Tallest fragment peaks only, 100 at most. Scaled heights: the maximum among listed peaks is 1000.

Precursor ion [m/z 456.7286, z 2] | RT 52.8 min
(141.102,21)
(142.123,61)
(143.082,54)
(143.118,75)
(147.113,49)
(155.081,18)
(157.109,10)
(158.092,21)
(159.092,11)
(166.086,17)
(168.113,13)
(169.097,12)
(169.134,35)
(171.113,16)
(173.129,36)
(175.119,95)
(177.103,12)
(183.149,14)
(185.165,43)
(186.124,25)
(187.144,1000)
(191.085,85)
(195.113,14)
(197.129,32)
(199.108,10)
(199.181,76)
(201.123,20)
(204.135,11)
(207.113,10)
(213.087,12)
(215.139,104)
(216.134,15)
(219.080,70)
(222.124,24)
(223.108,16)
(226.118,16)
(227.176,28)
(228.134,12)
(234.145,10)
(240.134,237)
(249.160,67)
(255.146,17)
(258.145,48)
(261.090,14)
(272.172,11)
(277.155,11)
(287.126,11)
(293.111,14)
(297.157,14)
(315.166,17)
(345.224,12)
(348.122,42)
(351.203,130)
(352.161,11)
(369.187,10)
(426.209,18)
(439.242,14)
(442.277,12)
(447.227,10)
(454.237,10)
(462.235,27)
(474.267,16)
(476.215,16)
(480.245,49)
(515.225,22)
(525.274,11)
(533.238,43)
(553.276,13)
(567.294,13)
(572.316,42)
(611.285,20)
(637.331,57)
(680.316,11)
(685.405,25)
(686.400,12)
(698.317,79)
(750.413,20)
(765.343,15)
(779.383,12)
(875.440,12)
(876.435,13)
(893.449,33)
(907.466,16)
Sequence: TLSMEKGF [99%]
Elemental formula: C40H65N9O13S; Explained intensity: 60%; Bond coverage: 6 of 7; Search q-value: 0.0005
Fragment annotation: {"166.086": "y1", "173.129": "internal LS-CO", "186.124": "internal KG", "187.144": "a2", "191.085": "internal SM-CO", "197.129": "b2-H2O", "201.123": "internal LS", "215.139": "b2", "219.080": "internal SM", "223.108": "y2", "240.134": "internal EK-H2O", "258.145": "internal EK", "261.090": "internal ME", "297.157": "internal EKG-H2O", "315.166": "internal EKG", "348.122": "internal SME", "351.203": "y3", "462.235": "y4-H2O", "476.215": "internal SMEK", "480.245": "y4", "611.285": "y5", "698.317": "y6"}
Probable second peptide in the scan: YLYEVAR/2 at m/z 457.24, with y1 175.119, b2 277.155, y3 345.224, y4 474.267, y5 637.331, y6 750.413

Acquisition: Species: Equus caballus. The digestion used trypsin. Fragmentation by HCD.